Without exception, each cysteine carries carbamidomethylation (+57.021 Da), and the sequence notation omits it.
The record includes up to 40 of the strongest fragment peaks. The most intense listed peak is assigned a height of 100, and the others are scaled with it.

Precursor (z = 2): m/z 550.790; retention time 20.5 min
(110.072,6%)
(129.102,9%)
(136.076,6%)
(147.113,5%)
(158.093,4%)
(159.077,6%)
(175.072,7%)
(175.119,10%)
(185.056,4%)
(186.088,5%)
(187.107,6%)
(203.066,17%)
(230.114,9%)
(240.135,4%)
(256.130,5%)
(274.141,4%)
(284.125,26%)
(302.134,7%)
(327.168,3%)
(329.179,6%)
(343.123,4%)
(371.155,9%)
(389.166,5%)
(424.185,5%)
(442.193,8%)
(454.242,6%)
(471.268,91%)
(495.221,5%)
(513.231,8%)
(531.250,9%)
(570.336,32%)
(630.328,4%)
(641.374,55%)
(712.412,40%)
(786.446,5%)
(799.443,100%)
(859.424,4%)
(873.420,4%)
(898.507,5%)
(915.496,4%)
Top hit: DSVSAAVPAAGR 0.99
Mods: none | Molecular formula: C45H77N15O17 | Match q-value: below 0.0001 | Protein: Rho GTPase-activating protein 17 (Arhgap17, Q3UIA2) | Location: 581-592 | Protein's organism: Mus musculus | Precursor neutral mass: 1099.565 Da | Order not fixed by the main ion series: D1-S2, P8-G11
Peak identities: 799.443 [y9], 471.268 [y5], 641.374 [y7], 712.412 [y8], 570.336 [y6], 284.125 [b3-H2O], 203.066 [b2], 175.119 [y1], 371.155 [b4-H2O], 230.114 [int. SAA], 442.193 [b5-H2O], 513.231 [b6-H2O], 302.134 [b3], 175.072 [a2], 187.107 [int. SV], 329.179 [int. VSAA], 454.242 [y5-NH3], 159.077 [int. SA], 389.166 [b4], 898.507 [y10], 158.093 [y1-NH3], 240.135 [int. PAA], 274.141 [a3], 185.056 [b2-H2O]

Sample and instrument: Material from Mus musculus was analysed. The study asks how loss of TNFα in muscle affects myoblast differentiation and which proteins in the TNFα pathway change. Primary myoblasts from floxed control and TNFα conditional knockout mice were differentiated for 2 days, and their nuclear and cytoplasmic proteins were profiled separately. Recorded for this sample: material: primary myoblasts; genotype: floxed control (Tnf flox); time: 2 days differentiation; extract: cytoplasmic protein fraction. Proteins were proteolysed with trypsin. Measured on Orbitrap Exploris 480 (HCD).